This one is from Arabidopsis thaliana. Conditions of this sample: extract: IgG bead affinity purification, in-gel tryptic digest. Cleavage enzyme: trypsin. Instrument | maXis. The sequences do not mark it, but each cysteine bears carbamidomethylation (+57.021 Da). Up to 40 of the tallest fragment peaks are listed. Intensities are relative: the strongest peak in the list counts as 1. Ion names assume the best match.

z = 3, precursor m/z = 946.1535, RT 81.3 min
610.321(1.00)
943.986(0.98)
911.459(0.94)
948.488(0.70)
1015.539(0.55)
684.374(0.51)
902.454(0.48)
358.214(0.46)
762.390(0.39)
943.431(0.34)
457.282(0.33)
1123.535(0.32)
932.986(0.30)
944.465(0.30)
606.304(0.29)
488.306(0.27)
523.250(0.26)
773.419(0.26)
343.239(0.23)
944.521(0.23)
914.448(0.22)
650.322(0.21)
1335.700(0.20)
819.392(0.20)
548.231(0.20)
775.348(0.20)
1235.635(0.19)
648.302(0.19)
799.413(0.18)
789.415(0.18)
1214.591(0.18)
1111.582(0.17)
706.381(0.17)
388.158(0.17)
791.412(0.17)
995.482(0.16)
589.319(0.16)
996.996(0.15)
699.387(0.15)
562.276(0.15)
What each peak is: 995.482 -> y8 | 1123.535 -> y9 +Q | 562.276 -> y9++ | 1335.700 -> y11 +VL | 911.459 -> y15++ | 358.214 -> b3 +(+26)-LFA | 457.282 -> b4 +V | 773.419 -> b8 | 902.454 -> b9 +E | 1015.539 -> b10 +I | 684.374 -> b7-H2O | 699.387 -> internal PNQFVL
Best hit: (+26)-LFAVSSAAEIPNQFVLQQYDNQLSK
Confidence: low
Observed mass: 2835.439 Da